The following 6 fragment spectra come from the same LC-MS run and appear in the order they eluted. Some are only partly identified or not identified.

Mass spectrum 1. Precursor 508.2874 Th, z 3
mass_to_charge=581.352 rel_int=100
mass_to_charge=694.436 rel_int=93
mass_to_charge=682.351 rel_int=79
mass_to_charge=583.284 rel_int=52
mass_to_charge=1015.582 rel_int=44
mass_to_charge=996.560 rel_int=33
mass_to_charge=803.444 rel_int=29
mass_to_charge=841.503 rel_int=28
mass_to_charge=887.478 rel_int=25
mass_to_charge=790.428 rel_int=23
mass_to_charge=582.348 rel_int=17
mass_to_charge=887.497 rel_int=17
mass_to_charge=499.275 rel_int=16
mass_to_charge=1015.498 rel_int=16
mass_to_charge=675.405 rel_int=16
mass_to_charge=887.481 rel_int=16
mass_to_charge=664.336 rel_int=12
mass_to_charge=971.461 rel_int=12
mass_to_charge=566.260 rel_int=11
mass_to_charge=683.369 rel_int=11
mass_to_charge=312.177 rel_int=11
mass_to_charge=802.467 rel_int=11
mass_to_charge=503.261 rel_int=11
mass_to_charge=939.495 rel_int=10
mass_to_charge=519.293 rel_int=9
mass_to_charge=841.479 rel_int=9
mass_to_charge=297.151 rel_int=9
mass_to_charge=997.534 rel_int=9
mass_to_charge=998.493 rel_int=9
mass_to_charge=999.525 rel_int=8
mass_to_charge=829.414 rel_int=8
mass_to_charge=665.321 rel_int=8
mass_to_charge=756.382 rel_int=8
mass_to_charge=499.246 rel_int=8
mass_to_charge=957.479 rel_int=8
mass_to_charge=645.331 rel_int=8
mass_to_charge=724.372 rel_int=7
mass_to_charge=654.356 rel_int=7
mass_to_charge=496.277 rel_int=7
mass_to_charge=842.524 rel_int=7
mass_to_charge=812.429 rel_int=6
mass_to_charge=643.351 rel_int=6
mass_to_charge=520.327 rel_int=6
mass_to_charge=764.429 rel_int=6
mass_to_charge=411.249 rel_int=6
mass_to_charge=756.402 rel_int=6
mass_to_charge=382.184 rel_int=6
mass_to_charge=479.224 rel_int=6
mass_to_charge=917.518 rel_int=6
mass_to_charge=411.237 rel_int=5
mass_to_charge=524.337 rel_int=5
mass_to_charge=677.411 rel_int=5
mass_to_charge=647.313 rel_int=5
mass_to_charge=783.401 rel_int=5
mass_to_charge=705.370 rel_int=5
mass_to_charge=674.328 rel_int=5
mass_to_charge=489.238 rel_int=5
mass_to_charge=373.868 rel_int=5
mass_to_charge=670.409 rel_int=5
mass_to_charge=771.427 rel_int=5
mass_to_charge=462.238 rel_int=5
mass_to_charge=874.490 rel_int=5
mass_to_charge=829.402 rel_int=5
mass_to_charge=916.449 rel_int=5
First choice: DAKPGNVFLGLVHR
Reliability: confident, 99%
Annotation:
| m/z | ion |
|---|---|
| 312.177 | y2 |
| 411.249 | y3 |
| 519.293 | y9-NH3^2+ |
| 566.260 | b6-NH3 |
| 581.352 | y5 |
| 583.284 | b6 |
| 654.356 | a7 |
| 664.336 | b7-H2O |
| 665.321 | b7-NH3 |
| 677.411 | y6-NH3 |
| 682.351 | b7 |
| 694.436 | y6 |
| 829.414 | b8 |
| 841.503 | y7 |
| 999.525 | b10 |

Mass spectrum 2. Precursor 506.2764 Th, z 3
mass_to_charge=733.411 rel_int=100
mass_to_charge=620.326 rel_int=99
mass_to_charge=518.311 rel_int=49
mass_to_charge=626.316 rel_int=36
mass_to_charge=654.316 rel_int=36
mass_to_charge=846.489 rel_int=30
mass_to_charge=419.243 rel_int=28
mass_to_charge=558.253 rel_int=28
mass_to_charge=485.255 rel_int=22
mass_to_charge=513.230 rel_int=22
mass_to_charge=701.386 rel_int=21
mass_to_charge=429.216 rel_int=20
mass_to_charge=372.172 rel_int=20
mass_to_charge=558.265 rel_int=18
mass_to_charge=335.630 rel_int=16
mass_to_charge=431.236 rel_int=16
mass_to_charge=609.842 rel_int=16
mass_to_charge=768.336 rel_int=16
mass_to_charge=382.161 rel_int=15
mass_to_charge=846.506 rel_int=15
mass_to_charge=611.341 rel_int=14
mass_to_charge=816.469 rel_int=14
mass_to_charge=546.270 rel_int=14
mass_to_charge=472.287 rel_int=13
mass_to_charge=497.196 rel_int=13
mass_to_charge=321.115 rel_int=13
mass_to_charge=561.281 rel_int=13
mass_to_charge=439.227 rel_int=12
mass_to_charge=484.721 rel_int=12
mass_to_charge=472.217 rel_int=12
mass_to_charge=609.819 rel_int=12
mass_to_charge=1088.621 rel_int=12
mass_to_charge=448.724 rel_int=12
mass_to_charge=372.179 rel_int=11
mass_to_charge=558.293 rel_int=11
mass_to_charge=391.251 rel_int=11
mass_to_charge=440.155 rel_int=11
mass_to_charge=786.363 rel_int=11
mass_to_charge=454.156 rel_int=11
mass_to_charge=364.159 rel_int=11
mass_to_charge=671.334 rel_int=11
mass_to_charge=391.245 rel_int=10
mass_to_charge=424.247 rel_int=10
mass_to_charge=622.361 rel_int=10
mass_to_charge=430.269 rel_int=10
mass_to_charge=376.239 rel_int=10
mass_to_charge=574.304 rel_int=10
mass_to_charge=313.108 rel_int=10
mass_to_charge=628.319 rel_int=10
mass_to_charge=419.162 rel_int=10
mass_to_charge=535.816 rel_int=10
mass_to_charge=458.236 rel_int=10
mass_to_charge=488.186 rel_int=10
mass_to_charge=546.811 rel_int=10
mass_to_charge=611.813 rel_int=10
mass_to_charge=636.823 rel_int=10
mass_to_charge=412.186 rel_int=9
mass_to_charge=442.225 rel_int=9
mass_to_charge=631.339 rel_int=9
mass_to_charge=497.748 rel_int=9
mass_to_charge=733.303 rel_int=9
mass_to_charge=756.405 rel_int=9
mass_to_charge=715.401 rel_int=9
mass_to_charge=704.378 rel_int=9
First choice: WLEEIILSEEKK
Reliability: probable, 90%
Annotation:
| m/z | ion |
|---|---|
| 372.179 | int. LEE |
| 429.216 | b3 |
| 535.816 | y9-H2O^2+ |
| 558.253 | b4 |
| 620.326 | y5 |
| 671.334 | b5 |
| 715.401 | y6-H2O |
| 733.411 | y6 |
| 846.489 | y7 |
| 1088.621 | y9 |

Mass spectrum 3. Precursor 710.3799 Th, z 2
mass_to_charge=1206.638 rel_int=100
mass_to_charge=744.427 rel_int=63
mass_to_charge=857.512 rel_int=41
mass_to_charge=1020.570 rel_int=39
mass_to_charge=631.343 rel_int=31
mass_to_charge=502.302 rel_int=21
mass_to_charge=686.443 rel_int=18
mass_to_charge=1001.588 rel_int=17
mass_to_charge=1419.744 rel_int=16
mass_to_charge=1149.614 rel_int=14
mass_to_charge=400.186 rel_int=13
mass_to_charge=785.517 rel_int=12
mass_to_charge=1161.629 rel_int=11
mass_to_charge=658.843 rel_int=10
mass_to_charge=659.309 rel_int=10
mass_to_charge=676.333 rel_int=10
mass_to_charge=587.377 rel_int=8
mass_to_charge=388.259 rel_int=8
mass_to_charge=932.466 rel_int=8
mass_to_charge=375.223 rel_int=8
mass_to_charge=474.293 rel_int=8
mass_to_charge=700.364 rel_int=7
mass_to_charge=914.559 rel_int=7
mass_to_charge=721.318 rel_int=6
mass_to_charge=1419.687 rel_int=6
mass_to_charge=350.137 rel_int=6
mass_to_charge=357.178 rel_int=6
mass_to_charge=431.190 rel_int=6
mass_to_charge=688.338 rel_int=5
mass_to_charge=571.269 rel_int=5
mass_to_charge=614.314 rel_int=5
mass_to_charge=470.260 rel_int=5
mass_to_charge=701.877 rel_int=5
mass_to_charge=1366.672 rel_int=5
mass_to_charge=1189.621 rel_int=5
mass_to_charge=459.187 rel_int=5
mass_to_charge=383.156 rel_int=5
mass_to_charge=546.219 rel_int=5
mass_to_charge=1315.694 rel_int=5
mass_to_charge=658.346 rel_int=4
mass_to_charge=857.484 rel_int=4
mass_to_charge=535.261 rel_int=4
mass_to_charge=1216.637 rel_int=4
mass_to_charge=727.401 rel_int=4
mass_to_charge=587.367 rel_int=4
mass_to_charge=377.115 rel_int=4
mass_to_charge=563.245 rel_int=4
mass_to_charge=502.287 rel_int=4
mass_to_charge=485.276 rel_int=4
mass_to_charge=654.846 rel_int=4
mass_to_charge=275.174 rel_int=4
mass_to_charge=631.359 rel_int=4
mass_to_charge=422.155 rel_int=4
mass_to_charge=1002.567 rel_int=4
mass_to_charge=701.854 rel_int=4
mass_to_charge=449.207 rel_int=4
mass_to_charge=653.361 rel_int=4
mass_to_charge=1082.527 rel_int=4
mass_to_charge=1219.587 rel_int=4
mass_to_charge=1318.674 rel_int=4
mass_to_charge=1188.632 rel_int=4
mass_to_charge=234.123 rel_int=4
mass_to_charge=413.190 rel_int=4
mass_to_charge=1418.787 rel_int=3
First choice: NVGEYLLENLQK
Reliability: confident, 99%
Annotation:
| m/z | ion |
|---|---|
| 275.174 | y2 |
| 350.137 | int. GEY |
| 357.178 | int. LEN |
| 383.156 | b4-NH3 |
| 388.259 | y3 |
| 400.186 | b4 |
| 449.207 | int. VGEY |
| 470.260 | int. LLEN |
| 485.276 | y4-NH3 |
| 502.302 | y4 |
| 546.219 | b5-NH3 |
| 563.245 | b5 |
| 614.314 | y5-NH3 |
| 631.343 | y5 |
| 653.361 | y11^2+ |
| 659.309 | b6-NH3 |
| 676.333 | b6 |
| 701.854 | precursor-NH3^2+ |
| 727.401 | y6-NH3 |
| 744.427 | y6 |
| 857.512 | y7 |
| 1002.567 | y8-H2O |
| 1020.570 | y8 |
| 1149.614 | y9 |
| 1188.632 | y10-H2O |
| 1189.621 | y10-NH3 |
| 1206.638 | y10 |
| 1419.744 | precursor |

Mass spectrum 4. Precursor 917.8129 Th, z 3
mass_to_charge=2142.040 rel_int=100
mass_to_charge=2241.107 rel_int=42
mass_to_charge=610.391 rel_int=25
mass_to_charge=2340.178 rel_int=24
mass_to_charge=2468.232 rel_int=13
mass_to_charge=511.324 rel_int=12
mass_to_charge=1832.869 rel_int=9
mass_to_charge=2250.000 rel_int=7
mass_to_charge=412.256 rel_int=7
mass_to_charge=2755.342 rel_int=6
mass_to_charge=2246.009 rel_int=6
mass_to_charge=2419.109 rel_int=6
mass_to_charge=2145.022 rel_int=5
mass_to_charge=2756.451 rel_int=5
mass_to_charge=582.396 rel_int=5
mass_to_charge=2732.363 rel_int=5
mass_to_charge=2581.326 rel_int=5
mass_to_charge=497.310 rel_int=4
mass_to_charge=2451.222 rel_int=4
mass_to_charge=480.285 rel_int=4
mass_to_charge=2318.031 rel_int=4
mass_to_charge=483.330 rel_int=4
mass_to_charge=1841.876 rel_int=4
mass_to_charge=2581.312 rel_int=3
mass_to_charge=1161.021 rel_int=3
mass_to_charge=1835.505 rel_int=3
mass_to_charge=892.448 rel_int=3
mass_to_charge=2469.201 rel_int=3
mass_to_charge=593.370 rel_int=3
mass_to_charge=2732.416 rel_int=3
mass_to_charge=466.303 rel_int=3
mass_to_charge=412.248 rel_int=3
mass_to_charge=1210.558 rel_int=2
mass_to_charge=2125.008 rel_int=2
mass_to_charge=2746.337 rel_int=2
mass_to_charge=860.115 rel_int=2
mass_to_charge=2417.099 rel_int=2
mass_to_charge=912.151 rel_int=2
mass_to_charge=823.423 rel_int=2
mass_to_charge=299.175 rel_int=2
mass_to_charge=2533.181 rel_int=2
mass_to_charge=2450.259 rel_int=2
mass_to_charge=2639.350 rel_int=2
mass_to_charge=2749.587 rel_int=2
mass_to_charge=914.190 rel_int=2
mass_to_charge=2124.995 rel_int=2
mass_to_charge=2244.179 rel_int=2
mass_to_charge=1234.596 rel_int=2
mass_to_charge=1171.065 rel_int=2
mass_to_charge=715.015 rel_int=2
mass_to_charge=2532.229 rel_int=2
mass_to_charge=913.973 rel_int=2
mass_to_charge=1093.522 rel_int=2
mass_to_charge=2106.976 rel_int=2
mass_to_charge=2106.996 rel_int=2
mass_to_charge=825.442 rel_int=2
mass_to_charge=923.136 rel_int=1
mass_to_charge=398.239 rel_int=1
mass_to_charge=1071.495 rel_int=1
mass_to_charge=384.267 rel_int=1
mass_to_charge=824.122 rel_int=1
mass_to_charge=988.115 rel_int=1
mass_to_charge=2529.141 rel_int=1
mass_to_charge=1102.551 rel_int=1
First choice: LGLQVVPFDAANSSVNKGESLYDTVK
Reliability: possible, 60%
Annotation:
| m/z | ion |
|---|---|
| 398.239 | int. GLQV |
| 412.256 | b4 |
| 483.330 | a5 |
| 511.324 | b5 |
| 582.396 | a6 |
| 593.370 | b6-NH3 |
| 610.391 | b6 |
| 825.442 | y7 |
| 2125.008 | y20-NH3 |
| 2142.040 | y20 |
| 2241.107 | y21 |
| 2340.178 | y22 |
| 2451.222 | y23-NH3 |
| 2468.232 | y23 |
| 2581.312 | y24 |

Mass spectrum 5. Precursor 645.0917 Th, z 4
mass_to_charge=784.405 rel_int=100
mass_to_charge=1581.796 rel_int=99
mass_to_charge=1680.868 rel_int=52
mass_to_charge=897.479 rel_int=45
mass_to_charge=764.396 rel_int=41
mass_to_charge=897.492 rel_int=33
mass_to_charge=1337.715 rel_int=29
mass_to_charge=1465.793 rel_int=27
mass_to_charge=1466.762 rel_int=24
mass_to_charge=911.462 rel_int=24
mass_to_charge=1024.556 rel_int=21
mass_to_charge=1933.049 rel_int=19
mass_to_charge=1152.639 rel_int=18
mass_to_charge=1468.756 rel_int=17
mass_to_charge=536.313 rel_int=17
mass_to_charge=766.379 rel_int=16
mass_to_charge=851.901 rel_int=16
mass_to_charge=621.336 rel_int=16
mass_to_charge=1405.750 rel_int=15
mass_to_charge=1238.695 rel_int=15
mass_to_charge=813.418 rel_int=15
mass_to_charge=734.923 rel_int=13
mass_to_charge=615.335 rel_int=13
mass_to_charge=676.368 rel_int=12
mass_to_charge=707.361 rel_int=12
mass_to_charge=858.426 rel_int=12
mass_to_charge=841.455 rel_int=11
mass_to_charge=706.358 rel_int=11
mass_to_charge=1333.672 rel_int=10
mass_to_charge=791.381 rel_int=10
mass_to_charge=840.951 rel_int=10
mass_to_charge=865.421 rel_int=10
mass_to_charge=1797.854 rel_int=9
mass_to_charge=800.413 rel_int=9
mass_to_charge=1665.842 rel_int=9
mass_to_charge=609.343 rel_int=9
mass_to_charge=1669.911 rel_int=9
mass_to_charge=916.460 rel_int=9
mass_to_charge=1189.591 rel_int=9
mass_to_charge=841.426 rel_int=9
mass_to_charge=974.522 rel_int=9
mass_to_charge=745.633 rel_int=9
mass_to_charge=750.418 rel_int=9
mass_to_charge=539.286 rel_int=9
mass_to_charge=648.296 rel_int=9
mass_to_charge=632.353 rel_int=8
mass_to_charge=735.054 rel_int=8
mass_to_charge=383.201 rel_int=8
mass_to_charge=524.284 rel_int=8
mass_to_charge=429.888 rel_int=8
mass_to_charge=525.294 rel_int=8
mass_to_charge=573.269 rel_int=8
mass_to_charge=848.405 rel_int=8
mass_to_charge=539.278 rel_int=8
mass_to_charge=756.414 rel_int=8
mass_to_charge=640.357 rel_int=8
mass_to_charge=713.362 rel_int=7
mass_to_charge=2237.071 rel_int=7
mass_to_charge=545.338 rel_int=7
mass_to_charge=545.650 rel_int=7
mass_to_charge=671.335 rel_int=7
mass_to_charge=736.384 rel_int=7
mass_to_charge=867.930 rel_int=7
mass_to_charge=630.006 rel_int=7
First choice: KFTFPYLVDEGQKIFPQYGATK
Reliability: confident, 99%
Annotation:
| m/z | ion |
|---|---|
| 524.284 | b4 |
| 539.286 | y5 |
| 621.336 | b5 |
| 713.362 | b12^2+ |
| 756.414 | a6 |
| 764.396 | y7 |
| 766.379 | b6-H2O |
| 784.405 | b6 |
| 897.479 | y16^2+ |
| 897.492 | b7 |
| 911.462 | y8 |
| 1024.556 | y9 |
| 1152.639 | y10 |
| 1337.715 | y12 |
| 1466.762 | y13 |
| 1581.796 | y14 |
| 1680.868 | y15 |

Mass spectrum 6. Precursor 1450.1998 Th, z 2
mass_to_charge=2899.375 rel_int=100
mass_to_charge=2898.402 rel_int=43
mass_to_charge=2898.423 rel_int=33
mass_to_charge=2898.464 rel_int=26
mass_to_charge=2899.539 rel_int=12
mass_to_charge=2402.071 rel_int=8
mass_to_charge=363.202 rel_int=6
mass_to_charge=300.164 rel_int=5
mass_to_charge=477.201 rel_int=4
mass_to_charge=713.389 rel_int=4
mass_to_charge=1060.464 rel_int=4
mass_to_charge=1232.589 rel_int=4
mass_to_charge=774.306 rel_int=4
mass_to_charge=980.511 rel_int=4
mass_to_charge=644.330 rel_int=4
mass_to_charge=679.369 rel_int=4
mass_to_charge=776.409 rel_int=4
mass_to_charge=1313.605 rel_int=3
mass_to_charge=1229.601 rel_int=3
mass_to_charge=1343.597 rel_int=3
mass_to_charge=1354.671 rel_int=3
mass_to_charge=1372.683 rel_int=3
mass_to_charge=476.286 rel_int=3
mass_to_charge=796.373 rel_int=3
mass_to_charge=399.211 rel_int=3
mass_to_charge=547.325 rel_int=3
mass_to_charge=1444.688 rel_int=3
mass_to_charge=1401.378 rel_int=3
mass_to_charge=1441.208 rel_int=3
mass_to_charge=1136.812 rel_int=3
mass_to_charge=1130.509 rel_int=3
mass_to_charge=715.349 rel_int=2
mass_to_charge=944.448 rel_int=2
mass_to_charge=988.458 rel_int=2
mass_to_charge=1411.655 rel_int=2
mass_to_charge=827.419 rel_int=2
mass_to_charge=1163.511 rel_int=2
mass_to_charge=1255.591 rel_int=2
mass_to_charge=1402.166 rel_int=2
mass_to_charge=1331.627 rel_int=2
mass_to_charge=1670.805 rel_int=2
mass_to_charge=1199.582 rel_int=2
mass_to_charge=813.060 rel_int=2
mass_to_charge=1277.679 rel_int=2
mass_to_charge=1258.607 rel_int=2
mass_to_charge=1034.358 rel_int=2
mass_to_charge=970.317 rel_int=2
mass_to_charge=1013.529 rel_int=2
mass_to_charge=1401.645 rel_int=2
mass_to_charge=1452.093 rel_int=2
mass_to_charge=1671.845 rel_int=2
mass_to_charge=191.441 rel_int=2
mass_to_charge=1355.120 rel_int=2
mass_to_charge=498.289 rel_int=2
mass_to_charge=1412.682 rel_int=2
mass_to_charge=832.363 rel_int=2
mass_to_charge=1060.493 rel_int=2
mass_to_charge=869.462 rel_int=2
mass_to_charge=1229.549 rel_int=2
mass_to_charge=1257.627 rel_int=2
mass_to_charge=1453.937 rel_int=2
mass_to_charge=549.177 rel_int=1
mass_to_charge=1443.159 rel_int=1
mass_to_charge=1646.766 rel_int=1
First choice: ADVIVC(+57.02)GGSEAAVTASGVGGFNAMMALSTR
Reliability: probable, 90%
Annotation:
| m/z | ion |
|---|---|
| 363.202 | y3 |
| 476.286 | y4 |
| 498.289 | b5 |
| 547.325 | y5 |
| 715.349 | b7 |
| 988.458 | b10 |
| 1130.509 | b12 |
| 1229.601 | b13 |
| 1255.591 | y12 |
| 1354.671 | y13 |
| 1401.645 | b15 |
| 1411.655 | y14 |
| 1441.208 | precursor-H2O^2+ |
| 1670.805 | y17 |
| 2402.071 | y25 |
| 2899.375 | precursor |

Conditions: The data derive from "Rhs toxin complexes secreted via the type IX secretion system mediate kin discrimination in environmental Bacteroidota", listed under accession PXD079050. The material is from Chryseobacterium nematophagum. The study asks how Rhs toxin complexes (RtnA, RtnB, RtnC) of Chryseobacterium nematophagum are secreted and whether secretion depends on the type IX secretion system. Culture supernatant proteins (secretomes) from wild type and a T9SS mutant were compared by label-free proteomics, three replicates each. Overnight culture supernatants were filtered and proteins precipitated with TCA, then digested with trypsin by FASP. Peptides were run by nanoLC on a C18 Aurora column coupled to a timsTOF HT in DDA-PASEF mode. Recorded for this sample: material: culture supernatant (secreted proteins); time: overnight culture; extract: TCA precipitation. Proteins were proteolysed with trypsin. These spectra were measured on timsTOF HT.